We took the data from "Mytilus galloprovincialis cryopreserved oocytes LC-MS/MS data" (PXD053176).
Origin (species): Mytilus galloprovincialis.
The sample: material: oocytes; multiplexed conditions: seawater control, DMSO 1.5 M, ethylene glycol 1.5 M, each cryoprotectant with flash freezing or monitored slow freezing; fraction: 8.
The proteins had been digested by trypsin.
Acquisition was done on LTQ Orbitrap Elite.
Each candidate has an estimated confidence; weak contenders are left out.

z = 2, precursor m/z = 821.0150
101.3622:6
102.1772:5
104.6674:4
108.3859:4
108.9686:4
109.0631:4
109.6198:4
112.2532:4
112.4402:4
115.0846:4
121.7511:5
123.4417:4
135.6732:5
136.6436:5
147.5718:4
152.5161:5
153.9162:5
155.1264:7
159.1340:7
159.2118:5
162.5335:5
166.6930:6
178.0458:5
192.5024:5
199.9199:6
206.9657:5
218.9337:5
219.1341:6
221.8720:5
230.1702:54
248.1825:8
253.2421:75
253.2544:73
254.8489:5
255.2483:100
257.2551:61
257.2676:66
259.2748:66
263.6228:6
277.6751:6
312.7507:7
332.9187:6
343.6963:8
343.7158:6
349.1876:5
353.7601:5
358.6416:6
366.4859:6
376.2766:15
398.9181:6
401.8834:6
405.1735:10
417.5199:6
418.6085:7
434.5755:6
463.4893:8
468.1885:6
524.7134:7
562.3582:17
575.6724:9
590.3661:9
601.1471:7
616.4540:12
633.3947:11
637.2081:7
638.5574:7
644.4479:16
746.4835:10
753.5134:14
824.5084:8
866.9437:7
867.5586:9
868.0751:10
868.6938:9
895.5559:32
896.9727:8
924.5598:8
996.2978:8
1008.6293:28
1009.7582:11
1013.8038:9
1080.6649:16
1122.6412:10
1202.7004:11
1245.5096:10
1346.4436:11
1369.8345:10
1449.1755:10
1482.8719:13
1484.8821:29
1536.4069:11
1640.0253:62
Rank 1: [TMT6plex]-GK[TMT6plex]HNIAWK[TMT6plex]
Estimated confidence: 90%
Competing matches: n/a
Modifications: a TMT 6/10/11-plex tag on the N-terminus, a TMT 6/10/11-plex tag on K2 and a TMT 6/10/11-plex tag on K8; Theoretical neutral mass: 1640.0131 Da; Precursor mass error: +1.4 ppm; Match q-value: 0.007; Order not shown by the fragments: G1-K2, H3-N4
Ions assigned: 230.1702 is whole tag, 376.2766 is y1+, 562.3582 is y2+, 616.4540 is a2+, 633.3947 is y3+, 644.4479 is b2+, 746.4835 is y4+, 753.5134 is a3+, 867.5586 is a4+, 895.5559 is b4+, 1008.6293 is b5+